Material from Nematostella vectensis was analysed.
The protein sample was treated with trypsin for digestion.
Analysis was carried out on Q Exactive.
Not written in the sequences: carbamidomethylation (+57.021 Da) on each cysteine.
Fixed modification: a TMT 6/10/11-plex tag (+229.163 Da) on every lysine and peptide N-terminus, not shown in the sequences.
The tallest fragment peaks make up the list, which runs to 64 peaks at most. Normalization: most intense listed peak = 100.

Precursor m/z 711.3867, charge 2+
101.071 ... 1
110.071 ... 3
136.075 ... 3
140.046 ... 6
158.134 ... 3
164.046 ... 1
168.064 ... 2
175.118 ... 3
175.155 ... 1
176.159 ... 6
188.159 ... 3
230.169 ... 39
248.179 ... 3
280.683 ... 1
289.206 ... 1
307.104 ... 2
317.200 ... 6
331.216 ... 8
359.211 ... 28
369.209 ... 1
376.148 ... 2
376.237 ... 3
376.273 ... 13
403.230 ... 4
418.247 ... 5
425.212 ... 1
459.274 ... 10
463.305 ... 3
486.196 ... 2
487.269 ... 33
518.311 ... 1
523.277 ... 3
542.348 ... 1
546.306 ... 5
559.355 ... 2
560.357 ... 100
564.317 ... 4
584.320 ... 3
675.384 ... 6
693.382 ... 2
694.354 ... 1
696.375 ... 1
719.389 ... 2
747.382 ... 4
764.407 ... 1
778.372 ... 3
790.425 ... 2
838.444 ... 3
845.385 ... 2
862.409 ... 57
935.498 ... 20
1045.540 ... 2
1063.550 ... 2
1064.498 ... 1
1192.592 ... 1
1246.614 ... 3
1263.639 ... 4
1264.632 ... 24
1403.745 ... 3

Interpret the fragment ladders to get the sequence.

Given a precursor m/z of 711.3867 and a charge of 2+, the neutral mass equals 1420.759 Da.

The y ions, taken from the C-terminus, build up from water plus a proton (19.018):
y1 376.273: +357.255 = K(+229.16)
y2 463.305: +87.032 = S
y3 560.357: +97.052 = P
y4 675.384: +115.027 = D
y5 838.444: +163.060 = Y
y6 935.498: +97.054 = P
y7 1063.550: +128.052 = Q
Difference between MH+ and the last y ion: 358.22 = E with the terminal +229.16

b-ion series, N-terminus onward, starting at 1.007 (a proton):
b1 359.211: +358.204 = E with the terminal +229.16
b2 487.269: +128.058 = Q
b3 584.320: +97.051 = P
b4 747.382: +163.062 = Y
b5 862.409: +115.027 = D
Final b -> MH+ less water: 541.35 = a gap of unknown composition

matched_peptide = EQPYDPSK; calculated_mass = 1420.760 Da.

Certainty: firm
Peak labels: 101.071 is immonium Q; 136.075 is immonium Y; 230.169 is cleaved tag; 331.216 is a1; 359.211 is b1; 376.148 is internal PYD; 376.273 is y1; 459.274 is a2; 463.305 is y2; 487.269 is b2; 523.277 is y7-H2O++; 542.348 is y3-H2O; 560.357 is y3; 584.320 is b3; 675.384 is y4; 719.389 is a4; 747.382 is b4; 838.444 is y5; 845.385 is b5-NH3; 862.409 is b5; 935.498 is y6; 1045.540 is y7-H2O; 1063.550 is y7